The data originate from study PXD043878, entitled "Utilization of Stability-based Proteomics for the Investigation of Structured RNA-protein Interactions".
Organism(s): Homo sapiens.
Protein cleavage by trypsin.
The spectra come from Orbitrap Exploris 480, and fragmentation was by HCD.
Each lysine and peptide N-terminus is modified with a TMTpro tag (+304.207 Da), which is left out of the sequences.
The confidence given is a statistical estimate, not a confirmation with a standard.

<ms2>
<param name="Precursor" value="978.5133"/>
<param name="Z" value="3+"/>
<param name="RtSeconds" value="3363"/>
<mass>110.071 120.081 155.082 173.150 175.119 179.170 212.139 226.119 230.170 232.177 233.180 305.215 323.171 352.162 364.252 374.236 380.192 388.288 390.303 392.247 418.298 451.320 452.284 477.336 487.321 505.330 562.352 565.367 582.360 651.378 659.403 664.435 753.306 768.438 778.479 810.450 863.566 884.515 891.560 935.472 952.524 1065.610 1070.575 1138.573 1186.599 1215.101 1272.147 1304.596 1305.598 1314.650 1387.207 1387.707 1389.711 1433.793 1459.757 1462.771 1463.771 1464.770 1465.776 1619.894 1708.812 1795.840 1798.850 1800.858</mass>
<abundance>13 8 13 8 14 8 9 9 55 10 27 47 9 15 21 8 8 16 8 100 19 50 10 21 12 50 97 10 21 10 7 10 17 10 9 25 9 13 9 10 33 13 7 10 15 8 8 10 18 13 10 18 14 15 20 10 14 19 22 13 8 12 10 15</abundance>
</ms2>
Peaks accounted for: int GP (155.082) | int PQ (226.119) | intact tag (305.215) | int PPQ (323.171) | a(1) (364.252) | int GPPQ (380.192) | b(1) (392.247) | y(1) (451.320) | a(2) (477.336) | b(2)-H2O (487.321) | b(2) (505.330) | b(3) (562.352) | y(2) (582.360) | b(4) (659.403) | y(3) (768.438) | y(11)++ (810.450) | b(6) (884.515) | y(5) (952.524) | y(6) (1065.610) | b(8) (1070.575) | y(18)++ (1186.599) | y(19)++ (1215.101) | b(10) (1314.650) | y(9) (1433.793) | y(11) (1619.894)
First choice: SLGPPQGEEDSVPRDLPSWMK
How sure: 0.99
Next best: -
Calculated mass: 2932.5250 Da
Error: -2.4 ppm
Matched intensity: 54%
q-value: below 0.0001
Protein match: DNA-dependent protein kinase catalytic subunit (PRKDC, P78527)
Location: 2107-2127
Protein's organism: Homo sapiens
Precursor neutral mass: 2932.518 Da
Order taken from the database: P5-Q6, G7-E8, E9-D10, S11-V12, P13-D15, P17-S18